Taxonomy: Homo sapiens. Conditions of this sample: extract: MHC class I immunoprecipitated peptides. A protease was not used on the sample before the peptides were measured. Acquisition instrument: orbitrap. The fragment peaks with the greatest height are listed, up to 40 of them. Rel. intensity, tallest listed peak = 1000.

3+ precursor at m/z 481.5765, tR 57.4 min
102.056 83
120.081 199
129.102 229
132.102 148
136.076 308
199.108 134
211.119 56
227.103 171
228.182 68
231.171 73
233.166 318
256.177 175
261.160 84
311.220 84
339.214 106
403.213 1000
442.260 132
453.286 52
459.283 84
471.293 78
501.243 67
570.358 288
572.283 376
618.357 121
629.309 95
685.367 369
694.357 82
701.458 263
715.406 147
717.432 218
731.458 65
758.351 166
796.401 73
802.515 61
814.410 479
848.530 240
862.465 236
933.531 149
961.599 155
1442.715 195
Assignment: RVM[+15.9949]PEEIARYY (almost certain)
Mods: oxidation on M3 | Molecular formula: C64H99N17O19S | Mass error: +3.7 ppm | Bond coverage: 6 of 10 | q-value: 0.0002 | Source protein: Oxidative stress-induced growth inhibitor 2 (OSGIN2, Q9Y236) | Position in protein: 169-179 | Protein's organism: Homo sapiens
Explained peaks: 102.056 -> immonium E | 136.076 -> immonium Y | 199.108 -> internal-PE-28 | 227.103 -> internal-PE | 228.182 -> a2 | 256.177 -> b2 | 339.214 -> b3-64 | 403.213 -> b3 | 501.243 -> y3 | 572.283 -> y4 | 629.309 -> b5 | 685.367 -> y5 | 694.357 -> b6-64 | 758.351 -> b6 | 796.401 -> y6-18 | 814.410 -> y6 | 1442.715 -> precursor